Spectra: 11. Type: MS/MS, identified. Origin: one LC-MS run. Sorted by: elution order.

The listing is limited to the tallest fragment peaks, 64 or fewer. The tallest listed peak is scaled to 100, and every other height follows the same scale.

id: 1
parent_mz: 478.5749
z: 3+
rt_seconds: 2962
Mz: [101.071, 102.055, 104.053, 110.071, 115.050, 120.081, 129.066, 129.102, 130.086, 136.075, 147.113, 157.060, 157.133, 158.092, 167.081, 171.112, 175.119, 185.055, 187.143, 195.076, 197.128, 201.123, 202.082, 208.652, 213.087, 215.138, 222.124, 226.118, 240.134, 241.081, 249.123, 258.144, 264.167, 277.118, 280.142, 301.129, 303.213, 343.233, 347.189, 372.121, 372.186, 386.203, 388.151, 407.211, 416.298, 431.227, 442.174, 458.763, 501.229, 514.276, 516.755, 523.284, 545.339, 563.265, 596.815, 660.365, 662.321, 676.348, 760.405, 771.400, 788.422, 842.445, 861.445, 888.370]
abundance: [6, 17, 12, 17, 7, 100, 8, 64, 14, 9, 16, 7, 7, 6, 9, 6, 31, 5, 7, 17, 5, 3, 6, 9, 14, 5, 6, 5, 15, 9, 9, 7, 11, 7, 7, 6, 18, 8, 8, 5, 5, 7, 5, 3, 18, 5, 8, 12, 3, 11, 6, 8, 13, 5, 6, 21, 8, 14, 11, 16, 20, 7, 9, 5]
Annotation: 147.113 y1, 343.233 y3, 760.405 y6, 861.445 y7, 431.227 y7^2, 523.284 y9^2, 129.102 y1-18, 130.086 y1-17, 372.186 y6-17^2, 514.276 y9-18^2, 241.081 b2-17, 372.121 b3-17, 442.174 b4-18, 101.071 a1, 102.055 Imm-E, 104.053 Imm-M
Ranked matches: {"QEMALTC[+57.0215]EKPVK": "90%"}

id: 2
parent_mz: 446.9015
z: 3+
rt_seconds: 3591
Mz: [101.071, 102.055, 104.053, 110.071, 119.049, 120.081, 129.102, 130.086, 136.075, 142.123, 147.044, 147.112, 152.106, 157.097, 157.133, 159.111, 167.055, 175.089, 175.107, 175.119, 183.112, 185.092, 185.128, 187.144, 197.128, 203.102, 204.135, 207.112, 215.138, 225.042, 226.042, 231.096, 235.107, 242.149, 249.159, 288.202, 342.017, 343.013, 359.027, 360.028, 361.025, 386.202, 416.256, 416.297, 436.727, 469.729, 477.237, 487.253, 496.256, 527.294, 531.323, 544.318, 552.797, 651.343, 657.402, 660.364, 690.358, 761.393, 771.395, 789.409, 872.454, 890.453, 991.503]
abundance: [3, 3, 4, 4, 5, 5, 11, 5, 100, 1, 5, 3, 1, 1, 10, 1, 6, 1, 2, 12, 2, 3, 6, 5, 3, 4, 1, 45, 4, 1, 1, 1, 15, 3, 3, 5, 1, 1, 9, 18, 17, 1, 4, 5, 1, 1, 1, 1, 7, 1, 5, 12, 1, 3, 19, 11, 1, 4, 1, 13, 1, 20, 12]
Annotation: 175.119 y1, 288.202 y2, 416.297 y3, 531.323 y4, 660.364 y5, 789.409 y6, 890.453 y7, 991.503 y8, 496.256 y8^2, 552.797 y9^2, 235.107 b2, 771.395 y6-18, 386.202 y6-18^2, 436.727 y7-18^2, 487.253 y8-18^2, 207.112 a2, 157.133 AL-28 internal, 175.107 TT-28 internal, 185.092 TT-18 internal, 185.128 AL internal, 187.144 LT-28 internal, 197.128 LT-18 internal, 203.102 TT internal, 215.138 LT internal, 231.096 TE internal, 102.055 Imm-E, 136.075 Imm-Y
Ranked matches: {"YALTTEEDKIR": "99%"}

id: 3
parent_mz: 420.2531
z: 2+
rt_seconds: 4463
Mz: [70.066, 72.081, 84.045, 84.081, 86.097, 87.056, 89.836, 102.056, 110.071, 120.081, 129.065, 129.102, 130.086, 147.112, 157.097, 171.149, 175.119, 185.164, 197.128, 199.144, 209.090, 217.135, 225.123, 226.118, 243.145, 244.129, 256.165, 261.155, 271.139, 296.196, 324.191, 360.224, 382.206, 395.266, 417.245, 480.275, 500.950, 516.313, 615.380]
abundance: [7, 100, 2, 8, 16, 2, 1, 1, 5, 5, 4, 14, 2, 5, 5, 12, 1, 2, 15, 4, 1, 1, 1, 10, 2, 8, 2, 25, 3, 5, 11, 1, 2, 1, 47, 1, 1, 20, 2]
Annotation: 147.112 y1, 261.155 y2, 360.224 y3, 417.245 y4, 516.313 y5, 615.380 y6, 225.123 b2, 324.191 b3, 480.275 b5, 129.102 y1-18, 130.086 y1-17, 243.145 y2-18, 244.129 y2-17, 84.045 a1, 197.128 a2, 296.196 a3, 157.097 VG internal, 171.149 VV-28 internal, 199.144 VV internal, 256.165 VVG internal, 271.139 GVN internal, 72.081 Imm-V, 84.081 Imm-K-17, 86.097 Imm-L/I, 87.056 Imm-N
Ranked matches: {"[-17.0265]-QIVVGVNK": "99%"}

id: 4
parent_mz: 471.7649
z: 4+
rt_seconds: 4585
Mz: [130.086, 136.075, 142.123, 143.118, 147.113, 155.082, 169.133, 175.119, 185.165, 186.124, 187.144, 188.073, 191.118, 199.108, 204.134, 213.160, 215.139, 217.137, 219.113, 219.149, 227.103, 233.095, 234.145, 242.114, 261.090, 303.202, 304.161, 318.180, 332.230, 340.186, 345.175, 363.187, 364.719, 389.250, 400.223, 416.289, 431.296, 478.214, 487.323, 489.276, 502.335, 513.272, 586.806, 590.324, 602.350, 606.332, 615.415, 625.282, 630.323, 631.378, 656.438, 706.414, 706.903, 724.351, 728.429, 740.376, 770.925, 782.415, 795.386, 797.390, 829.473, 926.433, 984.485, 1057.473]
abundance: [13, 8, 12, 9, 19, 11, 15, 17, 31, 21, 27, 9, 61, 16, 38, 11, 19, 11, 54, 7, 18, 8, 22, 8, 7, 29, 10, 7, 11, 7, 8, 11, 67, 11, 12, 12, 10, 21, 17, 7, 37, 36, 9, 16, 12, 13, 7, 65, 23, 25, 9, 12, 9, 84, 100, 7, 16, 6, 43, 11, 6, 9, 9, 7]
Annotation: 147.113 y1, 204.134 y2, 303.202 y3, 416.289 y4, 487.323 y5, 602.350 y6, 606.332 b11^2, 130.086 y1-17, 186.124 y2-18, 782.415 b15-18^2
Ranked matches: {"KVLMEGVRPSNADALVGK": "90%"}

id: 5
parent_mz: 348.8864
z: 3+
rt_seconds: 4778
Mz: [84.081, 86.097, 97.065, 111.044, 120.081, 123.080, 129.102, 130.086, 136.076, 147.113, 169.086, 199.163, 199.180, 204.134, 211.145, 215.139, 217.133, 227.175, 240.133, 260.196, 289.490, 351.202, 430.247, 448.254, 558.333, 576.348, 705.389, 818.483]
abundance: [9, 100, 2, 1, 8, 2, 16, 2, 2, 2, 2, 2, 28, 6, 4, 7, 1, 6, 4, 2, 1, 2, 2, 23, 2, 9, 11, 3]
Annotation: 147.113 y1, 204.134 y2, 351.202 y3, 448.254 y4, 576.348 y5, 705.389 y6, 227.175 b2, 129.102 y1-18, 130.086 y1-17, 430.247 y4-18, 199.180 a2, 84.081 Imm-K-17, 86.097 Imm-L/I, 120.081 Imm-F
Ranked matches: {"ILLEKPFGK": "99%"}

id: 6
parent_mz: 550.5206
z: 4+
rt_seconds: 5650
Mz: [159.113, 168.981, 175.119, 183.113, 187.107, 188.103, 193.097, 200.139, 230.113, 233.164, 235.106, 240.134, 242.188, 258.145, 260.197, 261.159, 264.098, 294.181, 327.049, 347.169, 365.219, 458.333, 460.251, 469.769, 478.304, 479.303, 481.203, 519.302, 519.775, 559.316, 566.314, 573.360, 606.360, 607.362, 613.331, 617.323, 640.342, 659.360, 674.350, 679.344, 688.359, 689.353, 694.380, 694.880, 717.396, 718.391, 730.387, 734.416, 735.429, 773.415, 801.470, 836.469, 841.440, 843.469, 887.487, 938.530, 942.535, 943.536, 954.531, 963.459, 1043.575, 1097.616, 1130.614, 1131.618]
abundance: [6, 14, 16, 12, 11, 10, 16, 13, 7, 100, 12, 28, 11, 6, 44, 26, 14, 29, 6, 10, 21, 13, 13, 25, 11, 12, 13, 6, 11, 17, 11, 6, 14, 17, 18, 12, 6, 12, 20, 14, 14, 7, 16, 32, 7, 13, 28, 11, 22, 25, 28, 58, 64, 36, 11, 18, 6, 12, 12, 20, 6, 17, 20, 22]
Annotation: 260.197 y2, 458.333 y4, 573.360 y5, 801.470 y7, 938.530 y8, 469.769 y8^2, 519.302 y9^2, 242.188 y2-18, 640.342 y11-18^2, 188.103 a2
Ranked matches: {"NTEKEEGNEMVHEVDVVIK": "90%"}

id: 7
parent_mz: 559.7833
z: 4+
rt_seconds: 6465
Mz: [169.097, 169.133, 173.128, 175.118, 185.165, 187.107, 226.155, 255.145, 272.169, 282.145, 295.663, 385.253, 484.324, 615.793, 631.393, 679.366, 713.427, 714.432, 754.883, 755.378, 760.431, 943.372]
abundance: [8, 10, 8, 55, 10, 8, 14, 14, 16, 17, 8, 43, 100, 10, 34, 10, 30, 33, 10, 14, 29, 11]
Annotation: 175.118 y1, 272.169 y2, 385.253 y3, 484.324 y4, 631.393 y5, 760.431 y6, 615.793 b11^2, 255.145 y2-17
Ranked matches: {"QSGVKEEHSFTVM[+15.9949]EFVLPR": "90%"}

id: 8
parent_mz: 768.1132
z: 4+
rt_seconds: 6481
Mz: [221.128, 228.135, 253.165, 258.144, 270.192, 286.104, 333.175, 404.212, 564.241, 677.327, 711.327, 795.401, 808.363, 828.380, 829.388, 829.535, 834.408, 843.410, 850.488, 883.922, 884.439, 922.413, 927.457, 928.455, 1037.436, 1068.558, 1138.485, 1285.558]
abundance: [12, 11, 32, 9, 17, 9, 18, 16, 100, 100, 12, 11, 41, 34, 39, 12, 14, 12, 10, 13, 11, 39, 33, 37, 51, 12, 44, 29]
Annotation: 333.175 y3, 404.212 y4, 564.241 y5, 677.327 y6, 808.363 y7, 922.413 y8, 1037.436 y9, 1138.485 y10, 1285.558 y11, 228.135 b2, 843.410 b14^2, 258.144 y2-18, 711.327 b6-17, 834.408 b14-18^2, 883.922 b15-18^2, 884.439 b15-17^2
Ranked matches: {"QVKEENPTVRPEDYVFTDNMIC[+57.0215]AGEK": "90%"}

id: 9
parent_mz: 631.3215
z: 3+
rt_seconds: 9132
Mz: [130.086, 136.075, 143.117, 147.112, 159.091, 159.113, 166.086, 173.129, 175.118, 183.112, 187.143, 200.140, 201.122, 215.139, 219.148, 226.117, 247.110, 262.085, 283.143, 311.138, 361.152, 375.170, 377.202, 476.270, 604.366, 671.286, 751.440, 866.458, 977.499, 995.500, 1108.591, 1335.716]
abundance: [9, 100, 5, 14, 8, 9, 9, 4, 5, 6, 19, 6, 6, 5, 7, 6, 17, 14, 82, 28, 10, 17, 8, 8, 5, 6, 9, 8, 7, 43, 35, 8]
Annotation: 147.112 y1, 377.202 y3, 476.270 y4, 604.366 y5, 751.440 y6, 866.458 y7, 995.500 y8, 1108.591 y9, 1335.716 y11, 311.138 b2, 671.286 b5, 130.086 y1-17, 977.499 y8-18, 283.143 a2, 173.129 VT-28 internal, 183.112 VT-18 internal, 201.122 VT internal, 247.110 VM[+15.9949] internal, 262.085 M[+15.9949]N internal, 361.152 VM[+15.9949]N internal, 375.170 M[+15.9949]NL internal, 136.075 Imm-Y
Ranked matches: {"YFVM[+15.9949]NLIEDFKVTEK": "99%"}

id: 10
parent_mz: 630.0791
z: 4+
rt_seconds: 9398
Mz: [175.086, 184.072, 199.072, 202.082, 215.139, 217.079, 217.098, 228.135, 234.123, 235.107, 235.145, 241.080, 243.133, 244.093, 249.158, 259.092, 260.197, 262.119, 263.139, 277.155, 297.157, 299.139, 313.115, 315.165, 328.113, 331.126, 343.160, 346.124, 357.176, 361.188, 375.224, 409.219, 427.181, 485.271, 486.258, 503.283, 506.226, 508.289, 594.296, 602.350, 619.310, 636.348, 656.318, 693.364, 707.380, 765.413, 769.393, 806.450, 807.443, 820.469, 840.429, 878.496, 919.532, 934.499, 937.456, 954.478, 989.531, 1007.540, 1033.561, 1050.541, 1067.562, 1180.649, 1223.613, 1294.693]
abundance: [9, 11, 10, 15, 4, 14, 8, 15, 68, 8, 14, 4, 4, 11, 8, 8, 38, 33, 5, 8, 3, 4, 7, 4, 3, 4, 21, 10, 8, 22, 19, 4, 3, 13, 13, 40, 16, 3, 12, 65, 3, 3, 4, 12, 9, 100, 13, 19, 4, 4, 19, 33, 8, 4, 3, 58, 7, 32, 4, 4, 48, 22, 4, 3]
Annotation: 260.197 y2, 375.224 y3, 503.283 y4, 602.350 y5, 765.413 y6, 878.496 y7, 1007.540 y8, 1223.613 y10, 262.119 b2, 361.188 b3, 656.318 b6, 769.393 b7, 840.429 b8, 954.478 b9, 1067.562 b10, 1180.649 b11, 1294.693 b12, 485.271 y4-18, 486.258 y4-17, 989.531 y8-18, 937.456 b9-17, 1050.541 b10-17, 234.123 a2, 184.072 NS-18 internal, 202.082 NS internal, 215.139 EL-28 internal, 228.135 NI internal, 235.145 YV-28 internal, 241.080 EE-18 internal, 243.133 EL internal, 244.093 QD internal, 249.158 LY-28 internal, 259.092 EE internal, 263.139 YV internal, 277.155 LY internal, 297.157 LNS-18 internal, 313.115 NSE-18 internal, 315.165 LNS internal, 328.113 SEE-18 internal, 331.126 NSE internal, 343.160 VQD internal, 346.124 SEE internal, 357.176 QDL internal, 409.219 ASHI internal, 506.226 YVQD internal
Ranked matches: {"NFVASHIANILNSEELYVQDLK": "99%"}

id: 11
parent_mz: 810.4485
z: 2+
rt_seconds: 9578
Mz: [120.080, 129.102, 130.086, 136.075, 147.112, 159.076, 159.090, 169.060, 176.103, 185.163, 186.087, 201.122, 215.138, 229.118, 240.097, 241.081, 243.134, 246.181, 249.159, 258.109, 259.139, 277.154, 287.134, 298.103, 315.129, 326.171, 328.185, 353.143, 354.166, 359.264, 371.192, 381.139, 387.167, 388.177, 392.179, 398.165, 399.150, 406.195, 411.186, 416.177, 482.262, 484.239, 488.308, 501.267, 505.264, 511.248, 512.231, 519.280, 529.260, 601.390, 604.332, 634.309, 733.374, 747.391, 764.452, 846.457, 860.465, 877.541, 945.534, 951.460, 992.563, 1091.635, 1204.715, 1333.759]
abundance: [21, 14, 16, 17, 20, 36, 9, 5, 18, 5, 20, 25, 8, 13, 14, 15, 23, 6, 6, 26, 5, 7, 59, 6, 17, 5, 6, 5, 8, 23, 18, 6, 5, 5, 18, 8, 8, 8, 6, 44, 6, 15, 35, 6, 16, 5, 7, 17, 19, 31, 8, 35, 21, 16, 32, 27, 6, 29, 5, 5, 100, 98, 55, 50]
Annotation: 147.112 y1, 246.181 y2, 359.264 y3, 488.308 y4, 601.390 y5, 764.452 y6, 877.541 y7, 992.563 y8, 1091.635 y9, 1204.715 y10, 1333.759 y11, 159.076 b2, 287.134 b3, 416.177 b4, 529.260 b5, 129.102 y1-18, 130.086 y1-17, 398.165 b4-18, 399.150 b4-17, 511.248 b5-18, 512.231 b5-17, 259.139 a3, 501.267 a5, 186.087 GQ internal, 201.122 DL-28 internal, 215.138 EL-28 internal, 229.118 DL internal, 240.097 QE-18 internal, 243.134 EL internal, 249.159 LY-28 internal, 258.109 QE internal, 277.154 LY internal, 315.129 GQE internal, 328.185 LVD internal, 371.192 QEL internal, 392.179 DLY internal, 406.195 YIE internal, 505.264 DLYI internal, 519.280 LYIE internal, 136.075 Imm-Y
Ranked matches: {"TGQELVDLYIELVK": "99%"}

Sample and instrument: The digestion used trypsin. Spectrometer: Q Exactive Plus.